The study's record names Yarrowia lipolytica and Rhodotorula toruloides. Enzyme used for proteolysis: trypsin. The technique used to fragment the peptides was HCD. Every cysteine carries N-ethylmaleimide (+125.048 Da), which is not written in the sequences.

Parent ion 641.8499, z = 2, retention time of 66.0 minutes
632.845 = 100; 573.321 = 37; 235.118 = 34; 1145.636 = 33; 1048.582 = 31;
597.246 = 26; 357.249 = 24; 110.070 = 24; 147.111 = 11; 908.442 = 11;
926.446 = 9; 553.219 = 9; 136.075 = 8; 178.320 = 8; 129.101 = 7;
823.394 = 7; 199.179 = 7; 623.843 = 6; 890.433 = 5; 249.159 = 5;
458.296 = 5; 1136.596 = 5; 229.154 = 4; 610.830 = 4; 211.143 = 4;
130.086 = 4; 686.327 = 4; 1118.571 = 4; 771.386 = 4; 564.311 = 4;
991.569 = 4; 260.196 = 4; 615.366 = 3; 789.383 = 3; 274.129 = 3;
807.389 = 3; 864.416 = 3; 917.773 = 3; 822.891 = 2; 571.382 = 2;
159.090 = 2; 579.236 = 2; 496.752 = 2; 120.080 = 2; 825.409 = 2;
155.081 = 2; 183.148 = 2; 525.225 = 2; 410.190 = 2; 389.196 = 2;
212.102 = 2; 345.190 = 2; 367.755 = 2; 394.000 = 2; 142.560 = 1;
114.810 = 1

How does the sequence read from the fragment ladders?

Since the precursor at m/z 641.8499 has charge 2+, its neutral mass is 1281.685 Da.

Reading from the C-terminal end, the y series starts at water plus a proton (19.018):
y1 147.111: +128.093 = K
y2 260.196: +113.085 = L/I
y3 357.249: +97.053 = P
y4 458.296: +101.047 = T
y5 571.382: +113.086 = L/I
y? 991.569: +420.187 = an unassigned stretch
y? 1048.582: +57.013 = G
y? 1145.636: +97.054 = P
From the final y ion to the full peptide (MH+): 137.06 = H

b ladder, starting at 1.007 for a proton, read from the N-terminus:
b2 235.118: +234.111 = perhaps A + Y, or F + S, or H + P (order unknown)
b? 825.409: +590.291 = an unassigned stretch
b? 926.446: +101.037 = T
b? 1136.596: +210.150 = perhaps L/I + P (order unknown)
Gap from the last b ion to MH+ - H2O: 128.09 = K

Together the steps give HPG(420.187 Da)LTPLK, with each open stretch written as its mass. Each L may be isoleucine.

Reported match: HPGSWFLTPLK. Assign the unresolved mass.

- SWF: calculated 420.180, observed 420.187
Its calculated mass is 1281.687 Da, and the precursor gives 1281.685.

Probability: 99%
Interpreted peaks:
mz,ion
147.11,y1
260.20,y2
357.25,y3
458.30,y4
571.38,y5
991.57,y8
1048.58,y9
1145.64,y10
573.32,y10^2
235.12,b2
825.41,b7
926.45,b8
1136.60,b10
129.10,y1-H2O
130.09,y1-NH3
564.31,y10-H2O^2
274.13,b3-H2O
807.39,b7-H2O
908.44,b8-H2O
1118.57,b10-H2O
632.85,p-H2O^2
155.08,int PG
183.15,int PL-CO
211.14,int PL
110.07,H immonium
120.08,F immonium
159.09,W immonium